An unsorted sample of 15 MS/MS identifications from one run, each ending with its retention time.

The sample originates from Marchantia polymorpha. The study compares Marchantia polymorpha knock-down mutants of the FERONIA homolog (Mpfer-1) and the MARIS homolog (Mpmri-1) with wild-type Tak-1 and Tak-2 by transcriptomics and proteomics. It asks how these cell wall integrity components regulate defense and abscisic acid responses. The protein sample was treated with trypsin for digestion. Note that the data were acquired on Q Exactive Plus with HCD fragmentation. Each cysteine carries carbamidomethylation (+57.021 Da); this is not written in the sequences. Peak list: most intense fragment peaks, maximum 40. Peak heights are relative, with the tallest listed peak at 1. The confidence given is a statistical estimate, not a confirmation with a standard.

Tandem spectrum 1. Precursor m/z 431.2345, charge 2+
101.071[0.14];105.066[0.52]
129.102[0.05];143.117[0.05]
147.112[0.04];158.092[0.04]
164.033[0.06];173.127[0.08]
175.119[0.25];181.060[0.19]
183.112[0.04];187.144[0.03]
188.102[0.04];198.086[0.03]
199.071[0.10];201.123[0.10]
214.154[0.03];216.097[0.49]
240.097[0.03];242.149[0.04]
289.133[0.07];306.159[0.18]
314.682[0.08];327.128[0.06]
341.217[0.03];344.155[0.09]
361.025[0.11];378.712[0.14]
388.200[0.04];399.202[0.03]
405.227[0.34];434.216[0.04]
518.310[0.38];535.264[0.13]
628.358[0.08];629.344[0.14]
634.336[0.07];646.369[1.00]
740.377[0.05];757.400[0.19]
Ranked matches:
- SQQIVMR 0.99
Ions assigned: y1 at 175.119, y2 at 306.159, y3 at 405.227, y4 at 518.310, y5 at 646.369, b2 at 216.097, b3 at 344.155, y1-NH3 at 158.092, y2-NH3 at 289.133, y3-NH3 at 388.200, y5-NH3 at 629.344, y6-NH3 at 757.400, b2-H2O at 198.086, b2-NH3 at 199.071, b3-NH3 at 327.128, a2 at 188.102, internal-QI-CO at 214.154, internal-QI at 242.149, internal-QIV at 341.217, imm Q at 101.071
tR = 24.2 min

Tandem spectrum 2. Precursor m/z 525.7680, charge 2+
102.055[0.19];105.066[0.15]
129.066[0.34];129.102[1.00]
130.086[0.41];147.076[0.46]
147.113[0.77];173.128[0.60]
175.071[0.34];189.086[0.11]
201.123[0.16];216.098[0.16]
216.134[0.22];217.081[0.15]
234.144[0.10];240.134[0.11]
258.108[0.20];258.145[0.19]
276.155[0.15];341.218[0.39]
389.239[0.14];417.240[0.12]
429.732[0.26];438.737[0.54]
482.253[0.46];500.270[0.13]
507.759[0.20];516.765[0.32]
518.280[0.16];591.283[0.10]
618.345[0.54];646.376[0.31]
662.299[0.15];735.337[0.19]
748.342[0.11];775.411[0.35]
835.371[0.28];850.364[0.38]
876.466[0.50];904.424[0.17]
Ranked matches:
- SSTEKELEK 0.99
Ions assigned: y1 at 147.113, y2 at 276.155, y3 at 389.239, y4 at 518.280, y5 at 646.376, y6 at 775.411, y7 at 876.466, y7++ at 438.737, y8++ at 482.253, b2 at 175.071, b6 at 662.299, b8 at 904.424, y1-H2O at 129.102, y1-NH3 at 130.086, y2-H2O at 258.145, y4-H2O at 500.270, y7-H2O++ at 429.732, b3-H2O at 258.108, a2 at 147.076, prec-H2O++ at 516.765, internal-ST at 189.086, imm E at 102.055
tR = 6.2 min

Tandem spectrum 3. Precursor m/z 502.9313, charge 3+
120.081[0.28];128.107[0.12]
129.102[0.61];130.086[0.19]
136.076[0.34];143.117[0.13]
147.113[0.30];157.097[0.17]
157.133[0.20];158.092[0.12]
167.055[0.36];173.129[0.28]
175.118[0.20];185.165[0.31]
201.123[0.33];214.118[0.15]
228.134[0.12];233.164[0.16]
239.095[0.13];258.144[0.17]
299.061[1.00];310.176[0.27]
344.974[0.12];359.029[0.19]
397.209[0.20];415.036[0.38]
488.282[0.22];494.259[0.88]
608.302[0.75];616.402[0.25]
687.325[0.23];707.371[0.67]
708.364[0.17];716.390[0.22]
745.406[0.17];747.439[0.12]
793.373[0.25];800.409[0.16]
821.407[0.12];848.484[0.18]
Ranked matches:
- VTSGLDNLVNPSYK 0.99
Ions assigned: y1 at 147.113, y2 at 310.176, y3 at 397.209, y4 at 494.259, y5 at 608.302, y6 at 707.371, b2 at 201.123, b7 at 687.325, b8 at 800.409, y1-H2O at 129.102, y1-NH3 at 130.086, a2 at 173.129, internal-VN at 214.118, internal-NL at 228.134, imm Y at 136.076
Further peaks fit a co-eluting peptide: GVTMTALLAK/2 at m/z 502.79, with b2 at 157.097, b3 at 258.144, y6 at 616.402, y7 at 747.439, y8 at 848.484
tR = 71.5 min

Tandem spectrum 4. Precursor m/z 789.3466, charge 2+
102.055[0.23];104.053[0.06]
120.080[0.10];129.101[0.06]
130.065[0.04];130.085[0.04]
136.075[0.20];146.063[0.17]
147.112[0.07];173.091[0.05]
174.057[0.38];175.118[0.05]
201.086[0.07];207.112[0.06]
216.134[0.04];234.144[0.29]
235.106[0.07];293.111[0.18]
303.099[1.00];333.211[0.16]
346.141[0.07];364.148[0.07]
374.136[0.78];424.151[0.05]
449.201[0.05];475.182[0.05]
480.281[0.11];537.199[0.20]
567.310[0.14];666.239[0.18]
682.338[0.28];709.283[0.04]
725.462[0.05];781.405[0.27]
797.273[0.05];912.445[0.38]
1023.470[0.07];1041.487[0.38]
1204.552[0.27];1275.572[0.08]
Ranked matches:
- [Acetyl]-MEAYEMVDSFVSK 0.99
Ions assigned: y1 at 147.112, y2 at 234.144, y3 at 333.211, y4 at 480.281, y5 at 567.310, y6 at 682.338, y7 at 781.405, y8 at 912.445, y9 at 1041.487, y10 at 1204.552, b1 at 174.057, b2 at 303.099, b3 at 374.136, b4 at 537.199, b5 at 666.239, b6 at 797.273, y1-H2O at 129.101, y1-NH3 at 130.085, y2-H2O at 216.134, y9-H2O at 1023.470, a1 at 146.063, a3 at 346.141, internal-EA-CO at 173.091, internal-EA at 201.086, internal-AY-CO at 207.112, internal-AY at 235.106, internal-YE at 293.111, internal-EAY at 364.148, internal-YEM at 424.151, internal-VDSF at 449.201, internal-EMVD at 475.182, imm E at 102.055, imm M at 104.053, imm F at 120.080, imm Y at 136.075
tR = 98.5 min

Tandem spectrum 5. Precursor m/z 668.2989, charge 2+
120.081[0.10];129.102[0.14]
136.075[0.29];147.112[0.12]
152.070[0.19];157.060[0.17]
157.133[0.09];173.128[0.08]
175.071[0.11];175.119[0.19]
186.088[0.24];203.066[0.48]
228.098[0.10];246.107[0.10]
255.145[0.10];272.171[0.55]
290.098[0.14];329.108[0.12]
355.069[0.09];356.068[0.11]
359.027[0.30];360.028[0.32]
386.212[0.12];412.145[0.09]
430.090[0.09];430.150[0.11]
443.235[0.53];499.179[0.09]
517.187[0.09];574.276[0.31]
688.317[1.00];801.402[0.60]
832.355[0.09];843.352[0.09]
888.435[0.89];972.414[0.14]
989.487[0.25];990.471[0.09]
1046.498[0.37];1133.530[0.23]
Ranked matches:
- SDSGTSLNMGNPR 0.99
Ions assigned: y1 at 175.119, y2 at 272.171, y3 at 386.212, y4 at 443.235, y5 at 574.276, y6 at 688.317, y7 at 801.402, y8 at 888.435, y9 at 989.487, y10 at 1046.498, y11 at 1133.530, b2 at 203.066, b3 at 290.098, y2-NH3 at 255.145, b4-H2O at 329.108, b5-H2O at 430.150, b6-H2O at 517.187, a2 at 175.071, internal-SGT-H2O at 228.098, internal-SGT at 246.107
tR = 34.4 min

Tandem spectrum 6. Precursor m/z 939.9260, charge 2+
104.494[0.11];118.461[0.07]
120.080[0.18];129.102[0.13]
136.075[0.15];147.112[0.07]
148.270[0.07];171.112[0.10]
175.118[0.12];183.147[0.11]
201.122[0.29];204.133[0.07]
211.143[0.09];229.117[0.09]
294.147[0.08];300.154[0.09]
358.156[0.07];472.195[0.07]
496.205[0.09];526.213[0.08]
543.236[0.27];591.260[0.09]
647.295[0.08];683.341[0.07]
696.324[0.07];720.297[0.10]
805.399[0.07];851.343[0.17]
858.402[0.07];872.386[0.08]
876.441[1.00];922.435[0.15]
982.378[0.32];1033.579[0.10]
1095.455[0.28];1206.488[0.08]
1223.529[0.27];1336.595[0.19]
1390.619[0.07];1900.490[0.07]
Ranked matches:
- DIENALQLMMEEEEGK 0.99
Ions assigned: y1 at 147.112, y2 at 204.133, y5 at 591.260, y6 at 720.297, y7 at 851.343, y8 at 982.378, y9 at 1095.455, y10 at 1223.529, y11 at 1336.595, b2 at 229.117, b3 at 358.156, b4 at 472.195, b5 at 543.236, y1-H2O at 129.102, y10-NH3 at 1206.488, y12-NH3 at 1390.619, b5-NH3 at 526.213, a2 at 201.122
tR = 94.8 min

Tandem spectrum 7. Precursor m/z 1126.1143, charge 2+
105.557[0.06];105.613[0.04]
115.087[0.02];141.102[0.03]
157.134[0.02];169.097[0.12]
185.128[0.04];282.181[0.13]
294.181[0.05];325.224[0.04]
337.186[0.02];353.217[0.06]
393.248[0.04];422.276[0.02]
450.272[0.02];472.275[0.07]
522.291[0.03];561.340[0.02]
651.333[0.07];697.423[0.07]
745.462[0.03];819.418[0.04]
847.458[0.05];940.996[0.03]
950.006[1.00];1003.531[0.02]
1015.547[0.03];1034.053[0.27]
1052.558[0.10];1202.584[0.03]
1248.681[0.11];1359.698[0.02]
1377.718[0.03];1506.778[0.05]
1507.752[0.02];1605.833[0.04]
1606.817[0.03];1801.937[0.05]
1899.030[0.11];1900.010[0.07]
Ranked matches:
- ALPAPPVVEEPVPEEPKPEVK 0.99
Ions assigned: y4 at 472.275, y6 at 697.423, y9 at 1052.558, y11 at 1248.681, y12 at 1377.718, y13 at 1506.778, y14 at 1605.833, y16 at 1801.937, y17++ at 950.006, y19++ at 1034.053, b2 at 185.128, b3 at 282.181, b4 at 353.217, b5 at 450.272, b8 at 745.462, b10 at 1003.531, y12-H2O at 1359.698, y17-H2O++ at 940.996, a2 at 157.134, a4 at 325.224, a5 at 422.276, internal-PA-CO at 141.102, internal-PA at 169.097, internal-PPV at 294.181, internal-PPVV at 393.248, internal-PPVVE at 522.291, internal-PAPPVV at 561.340, internal-PPVVEE at 651.333
tR = 75.4 min

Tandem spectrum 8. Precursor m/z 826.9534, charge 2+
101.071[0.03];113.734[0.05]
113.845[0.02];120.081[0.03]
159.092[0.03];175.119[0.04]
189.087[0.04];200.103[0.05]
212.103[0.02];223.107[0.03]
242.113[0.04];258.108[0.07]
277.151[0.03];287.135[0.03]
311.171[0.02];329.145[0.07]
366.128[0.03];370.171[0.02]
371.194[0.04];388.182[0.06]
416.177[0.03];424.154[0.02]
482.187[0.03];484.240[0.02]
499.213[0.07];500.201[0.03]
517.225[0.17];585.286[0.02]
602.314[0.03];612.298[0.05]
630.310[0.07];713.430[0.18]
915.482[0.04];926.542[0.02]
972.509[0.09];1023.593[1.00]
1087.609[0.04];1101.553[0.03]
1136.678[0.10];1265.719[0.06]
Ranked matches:
- TSAQEIPNVPLTQVR 0.99
Ions assigned: y1 at 175.119, y6 at 713.430, y8 at 926.542, y9 at 1023.593, y10 at 1136.678, y11 at 1265.719, b2 at 189.087, b4 at 388.182, b5 at 517.225, b6 at 630.310, b3-H2O at 242.113, b4-H2O at 370.171, b5-H2O at 499.213, b5-NH3 at 500.201, b6-H2O at 612.298, a6 at 602.314, internal-AQ at 200.103, internal-PN at 212.103, internal-QE at 258.108, internal-SAQ at 287.135, internal-PNV at 311.171, internal-AQE at 329.145, internal-QEI at 371.194, internal-SAQE at 416.177, imm Q at 101.071
tR = 74.9 min

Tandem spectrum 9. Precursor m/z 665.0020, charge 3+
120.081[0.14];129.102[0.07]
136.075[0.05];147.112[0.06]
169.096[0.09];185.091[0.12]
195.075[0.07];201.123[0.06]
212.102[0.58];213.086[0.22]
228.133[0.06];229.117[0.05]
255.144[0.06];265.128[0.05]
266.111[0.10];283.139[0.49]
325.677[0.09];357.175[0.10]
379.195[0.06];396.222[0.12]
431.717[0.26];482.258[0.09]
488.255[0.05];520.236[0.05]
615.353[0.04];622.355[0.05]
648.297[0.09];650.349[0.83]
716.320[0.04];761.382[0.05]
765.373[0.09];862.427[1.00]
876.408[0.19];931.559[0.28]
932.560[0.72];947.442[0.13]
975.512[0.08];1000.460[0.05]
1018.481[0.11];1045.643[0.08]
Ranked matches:
- AGVESGFIDAALPDPASTFK 0.99
Ions assigned: y1 at 147.112, y4 at 482.258, y6 at 650.349, y6++ at 325.677, y7 at 765.373, y8 at 862.427, y8++ at 431.717, y9 at 975.512, y9++ at 488.255, b3 at 228.133, b4 at 357.175, b7 at 648.297, b8 at 761.382, b9 at 876.408, b10 at 947.442, b11 at 1018.481, y1-H2O at 129.102, b11-H2O at 1000.460, internal-PA at 169.096, internal-PD-CO at 185.091, internal-VE-CO at 201.123, internal-PD at 213.086, internal-VE at 229.117, imm F at 120.081
tR = 88.7 min

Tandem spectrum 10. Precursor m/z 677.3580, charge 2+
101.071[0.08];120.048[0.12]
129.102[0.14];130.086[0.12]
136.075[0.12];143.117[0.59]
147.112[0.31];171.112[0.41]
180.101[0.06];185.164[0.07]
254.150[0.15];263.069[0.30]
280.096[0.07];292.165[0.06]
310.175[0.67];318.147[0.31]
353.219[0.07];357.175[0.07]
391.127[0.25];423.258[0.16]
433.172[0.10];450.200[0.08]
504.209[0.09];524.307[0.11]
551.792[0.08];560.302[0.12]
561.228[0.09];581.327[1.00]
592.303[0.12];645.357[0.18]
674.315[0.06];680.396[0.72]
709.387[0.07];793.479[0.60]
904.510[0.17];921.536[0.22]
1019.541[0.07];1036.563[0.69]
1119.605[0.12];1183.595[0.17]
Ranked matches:
- GLM[Oxidation]DQLVGTIYK 0.99
Ions assigned: y1 at 147.112, y2 at 310.175, y3 at 423.258, y4 at 524.307, y5 at 581.327, y6 at 680.396, y7 at 793.479, y8 at 921.536, y9 at 1036.563, y10 at 1183.595, y10++ at 592.303, b2 at 171.112, b3 at 318.147, b4 at 433.172, b5 at 561.228, b6 at 674.315, y1-H2O at 129.102, y1-NH3 at 130.086, y2-H2O at 292.165, y8-NH3 at 904.510, y9-NH3 at 1019.541, y10-CH4SO at 1119.605, y10-CH4SO++ at 560.302, b3-CH4SO at 254.150, b7-CH4SO at 709.387, a2 at 143.117, prec-CH4SO++ at 645.357, internal-M[Oxidation]D at 263.069, internal-DQL at 357.175, internal-M[Oxidation]DQ at 391.127, internal-LM[Oxidation]DQ at 504.209, imm Q at 101.071, imm Y at 136.075
tR = 78.0 min

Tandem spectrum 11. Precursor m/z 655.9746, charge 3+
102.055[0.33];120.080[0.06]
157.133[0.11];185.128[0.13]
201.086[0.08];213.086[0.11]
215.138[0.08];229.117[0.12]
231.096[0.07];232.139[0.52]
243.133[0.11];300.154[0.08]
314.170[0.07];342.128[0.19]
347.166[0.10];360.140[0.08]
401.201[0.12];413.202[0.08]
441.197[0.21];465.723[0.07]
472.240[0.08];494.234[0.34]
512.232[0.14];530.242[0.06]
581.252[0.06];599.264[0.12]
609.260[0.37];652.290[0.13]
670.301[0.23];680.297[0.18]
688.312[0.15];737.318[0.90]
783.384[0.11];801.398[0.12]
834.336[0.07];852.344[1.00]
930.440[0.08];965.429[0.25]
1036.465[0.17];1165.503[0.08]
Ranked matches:
- ETEVASAIEALDGADFDGR 0.99
Ions assigned: y2 at 232.139, y3 at 347.166, y4 at 494.234, y5 at 609.260, y6 at 680.297, y7 at 737.318, y8 at 852.344, y9 at 965.429, y10 at 1036.465, y11 at 1165.503, b2 at 231.096, b3 at 360.140, b5 at 530.242, b7 at 688.312, b8 at 801.398, b9 at 930.440, y8-H2O at 834.336, b2-H2O at 213.086, b3-H2O at 342.128, b4-H2O at 441.197, b5-H2O at 512.232, b6-H2O at 599.264, b7-H2O at 670.301, b8-H2O at 783.384, a1 at 102.055, internal-AI-CO at 157.133, internal-AI at 185.128, internal-EA at 201.086, internal-IE-CO at 215.138, internal-EV at 229.117, internal-IE at 243.133, internal-EVA at 300.154, internal-AIE at 314.170, internal-TEVA at 401.201, imm F at 120.080
tR = 88.7 min

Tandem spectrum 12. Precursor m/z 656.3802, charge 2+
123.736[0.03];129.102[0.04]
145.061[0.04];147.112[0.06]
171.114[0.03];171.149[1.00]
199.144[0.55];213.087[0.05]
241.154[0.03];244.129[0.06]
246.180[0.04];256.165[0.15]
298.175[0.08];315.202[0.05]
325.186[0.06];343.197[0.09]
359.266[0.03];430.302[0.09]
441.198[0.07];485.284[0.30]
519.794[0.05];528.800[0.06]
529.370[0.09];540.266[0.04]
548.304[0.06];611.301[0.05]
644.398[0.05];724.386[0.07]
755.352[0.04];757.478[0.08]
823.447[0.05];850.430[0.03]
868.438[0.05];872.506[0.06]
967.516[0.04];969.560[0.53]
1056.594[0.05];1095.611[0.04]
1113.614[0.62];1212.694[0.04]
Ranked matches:
- VVGSPDLDVALVK 0.99
Ions assigned: y1 at 147.112, y2 at 246.180, y3 at 359.266, y4 at 430.302, y5 at 529.370, y6 at 644.398, y7 at 757.478, y8 at 872.506, y9 at 969.560, y9++ at 485.284, y10 at 1056.594, y10++ at 528.800, y11 at 1113.614, b2 at 199.144, b3 at 256.165, b4 at 343.197, y1-H2O at 129.102, y10-H2O++ at 519.794, y11-H2O at 1095.611, y11-H2O++ at 548.304, b4-H2O at 325.186, a2 at 171.149, a4 at 315.202, internal-GS at 145.061, internal-VA at 171.114, internal-PD at 213.087, internal-VGS at 244.129, internal-PDLD at 441.198, internal-PDLDV at 540.266, internal-PDLDVA at 611.301
tR = 77.5 min

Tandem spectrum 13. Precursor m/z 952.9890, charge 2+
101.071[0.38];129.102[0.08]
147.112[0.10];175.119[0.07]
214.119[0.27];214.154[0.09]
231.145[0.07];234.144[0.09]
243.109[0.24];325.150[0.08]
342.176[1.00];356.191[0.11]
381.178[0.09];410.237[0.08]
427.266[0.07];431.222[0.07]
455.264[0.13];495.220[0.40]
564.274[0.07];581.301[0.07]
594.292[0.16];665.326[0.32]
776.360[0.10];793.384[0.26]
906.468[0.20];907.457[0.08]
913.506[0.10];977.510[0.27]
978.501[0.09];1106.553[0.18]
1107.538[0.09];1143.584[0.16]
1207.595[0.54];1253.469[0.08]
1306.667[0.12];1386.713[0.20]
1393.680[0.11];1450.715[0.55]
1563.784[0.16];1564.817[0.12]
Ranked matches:
- VNQIGSVTEAIQAVNM[Oxidation]SK 0.99
Ions assigned: y1 at 147.112, y2 at 234.144, y3 at 381.178, y4 at 495.220, y5 at 594.292, y6 at 665.326, y7 at 793.384, y8 at 906.468, y9 at 977.510, y10 at 1106.553, y11 at 1207.595, y12 at 1306.667, y13 at 1393.680, y14 at 1450.715, y15 at 1563.784, b2 at 214.119, b3 at 342.176, b4 at 455.264, y1-H2O at 129.102, y4-CH4SO at 431.222, y7-NH3 at 776.360, y9-CH4SO at 913.506, y14-CH4SO at 1386.713, b3-NH3 at 325.150, b6-H2O at 581.301, a4 at 427.266, internal-NQ at 243.109, internal-NQI at 356.191, imm Q at 101.071
tR = 80.4 min

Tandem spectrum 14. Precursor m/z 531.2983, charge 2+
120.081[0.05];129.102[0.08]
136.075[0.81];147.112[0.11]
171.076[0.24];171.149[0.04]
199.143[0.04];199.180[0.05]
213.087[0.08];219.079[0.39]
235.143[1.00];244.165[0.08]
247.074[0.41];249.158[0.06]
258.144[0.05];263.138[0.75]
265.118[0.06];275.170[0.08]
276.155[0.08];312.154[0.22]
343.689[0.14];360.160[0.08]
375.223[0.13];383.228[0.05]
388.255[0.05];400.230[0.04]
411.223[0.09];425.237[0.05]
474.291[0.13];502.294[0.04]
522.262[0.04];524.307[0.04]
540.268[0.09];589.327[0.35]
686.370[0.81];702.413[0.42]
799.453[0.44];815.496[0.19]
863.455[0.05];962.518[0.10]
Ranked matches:
- VYLPDVVEK 0.99
Ions assigned: y1 at 147.112, y2 at 276.155, y3 at 375.223, y4 at 474.291, y6 at 686.370, y6++ at 343.689, y7 at 799.453, y7++ at 400.230, y8 at 962.518, b2 at 263.138, y1-H2O at 129.102, y2-H2O at 258.144, a2 at 235.143, internal-VV-CO at 171.149, internal-VV at 199.143, internal-PD at 213.087, internal-PDV at 312.154, internal-PDVV at 411.223, internal-LPDV at 425.237, internal-PDVVE at 540.268, imm Y at 136.075
tR = 67.6 min

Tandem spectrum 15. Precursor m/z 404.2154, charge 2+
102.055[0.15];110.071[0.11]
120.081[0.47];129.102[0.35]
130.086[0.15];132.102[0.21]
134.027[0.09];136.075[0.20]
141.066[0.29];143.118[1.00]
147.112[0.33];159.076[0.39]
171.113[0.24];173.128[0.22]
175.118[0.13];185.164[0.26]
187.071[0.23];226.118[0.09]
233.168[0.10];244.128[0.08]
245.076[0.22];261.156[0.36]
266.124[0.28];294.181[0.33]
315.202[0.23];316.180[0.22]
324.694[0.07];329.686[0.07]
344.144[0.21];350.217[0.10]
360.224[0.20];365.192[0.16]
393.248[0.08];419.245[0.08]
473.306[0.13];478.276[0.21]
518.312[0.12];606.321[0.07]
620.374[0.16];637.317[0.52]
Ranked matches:
- AVDEVFK 0.98
Ions assigned: y1 at 147.112, y2 at 294.181, y3 at 393.248, y5 at 637.317, b2 at 171.113, y1-H2O at 129.102, y1-NH3 at 130.086, a2 at 143.118, internal-VDE at 344.144, imm E at 102.055, imm F at 120.081
tR = 37.1 min